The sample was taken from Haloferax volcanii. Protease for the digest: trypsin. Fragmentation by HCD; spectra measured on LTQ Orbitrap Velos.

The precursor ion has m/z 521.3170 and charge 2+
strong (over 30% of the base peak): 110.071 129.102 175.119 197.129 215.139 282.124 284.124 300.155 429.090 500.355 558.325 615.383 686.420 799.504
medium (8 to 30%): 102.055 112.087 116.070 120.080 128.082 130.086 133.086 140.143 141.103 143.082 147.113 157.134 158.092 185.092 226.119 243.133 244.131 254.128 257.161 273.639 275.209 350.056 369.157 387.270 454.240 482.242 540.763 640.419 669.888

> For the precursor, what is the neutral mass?
1040.619 Da, obtained as 2 × (m/z − 1.00728).

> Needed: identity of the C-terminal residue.
That is arginine (R).

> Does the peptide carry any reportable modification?
No, none.

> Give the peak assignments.
175.119 -> y1; 387.270 -> y3; 500.355 -> y4; 615.383 -> y5; 686.420 -> y6; 799.504 -> y7; 243.133 -> b2; 158.092 -> y1-NH3; 257.161 -> y2-NH3; 102.055 -> a1; 215.139 -> a2; 300.155 -> int LAD; 112.087 -> R-NH3 immonium

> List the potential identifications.
ELLADLIVR
Confidence: 99%

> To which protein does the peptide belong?
Thermosome subunit 2 (cct2, O30560), residues 174 to 182.